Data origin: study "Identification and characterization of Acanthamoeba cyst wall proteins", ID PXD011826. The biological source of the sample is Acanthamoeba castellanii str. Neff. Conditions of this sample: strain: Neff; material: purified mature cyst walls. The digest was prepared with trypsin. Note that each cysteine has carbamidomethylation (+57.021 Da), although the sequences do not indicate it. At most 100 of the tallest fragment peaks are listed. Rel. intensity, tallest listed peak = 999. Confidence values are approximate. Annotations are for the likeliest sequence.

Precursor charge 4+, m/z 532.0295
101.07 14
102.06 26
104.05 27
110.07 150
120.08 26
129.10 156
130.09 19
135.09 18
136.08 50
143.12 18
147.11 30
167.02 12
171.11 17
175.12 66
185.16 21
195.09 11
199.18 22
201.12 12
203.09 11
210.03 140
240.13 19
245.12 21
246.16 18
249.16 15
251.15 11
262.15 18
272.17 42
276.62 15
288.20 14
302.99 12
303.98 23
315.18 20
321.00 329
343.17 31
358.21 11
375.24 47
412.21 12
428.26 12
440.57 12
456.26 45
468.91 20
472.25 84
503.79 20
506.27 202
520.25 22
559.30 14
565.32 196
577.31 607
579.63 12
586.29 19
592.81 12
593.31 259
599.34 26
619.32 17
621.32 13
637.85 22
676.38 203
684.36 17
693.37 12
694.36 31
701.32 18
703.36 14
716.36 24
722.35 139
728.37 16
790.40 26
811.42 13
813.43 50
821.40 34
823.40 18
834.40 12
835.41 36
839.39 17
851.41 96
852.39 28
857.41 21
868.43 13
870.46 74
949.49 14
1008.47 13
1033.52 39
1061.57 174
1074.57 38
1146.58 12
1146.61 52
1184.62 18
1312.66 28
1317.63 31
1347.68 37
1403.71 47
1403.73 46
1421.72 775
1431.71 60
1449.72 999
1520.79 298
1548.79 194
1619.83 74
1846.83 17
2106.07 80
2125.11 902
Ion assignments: imm(E) = 102.06 | imm(M) = 104.05 | imm(H) = 110.07 | imm(Y) = 136.08 | int. VA-CO = 143.12 | int. VA = 171.11 | y1+ = 175.12 | int. GH = 195.09 | int. IS = 201.12 | int. AM = 203.09 | y2-NH3+ = 245.12 | int. LH = 251.15 | y2+ = 262.15 | a3+ = 315.18 | b3+ = 343.17 | y3-NH3+ = 358.21 | y3+ = 375.24 | a4+ = 428.26 | b4+ = 456.26 | y4+ = 506.27 | y5-H2O+ = 559.30 | a5+ = 565.32 | y5+ = 577.31 | b5+ = 593.31 | b10-H2O++ = 619.32 | y11++ = 637.85 | y6+ = 676.38 | y12-H2O++ = 693.37 | a6+ = 694.36 | b12-H2O++ = 716.36 | b6+ = 722.35 | y7+ = 813.43 | a7+ = 823.40 | b7+ = 851.41 | y8+ = 870.46 | y9+ = 1033.52 | b9-H2O+ = 1074.57 | y10+ = 1146.61 | b11+ = 1312.66 | y12+ = 1403.73 | a12+ = 1421.72 | b12-H2O+ = 1431.71 | b12+ = 1449.72 | a13+ = 1520.79 | b13+ = 1548.79 | b14+ = 1619.83 | prec+ = 2125.11
Putative IDs:
#1 GRELHEEKLYGHVAMISR (almost certain, 99%)
Mods: none
Elemental formula: C92H149N29O27S
Monoisotopic mass: 2124.0898 Da
Error: -0.4 ppm
Matched intensity: 76%
Backbone bonds with an ion: 15 of 17
Source protein: HAM1-like N-terminal domain-containing protein (ACA1_113500, L8H497)
Residues: 403-420
Taxon: Acanthamoeba castellanii
Stretches of unproven order: G1-E3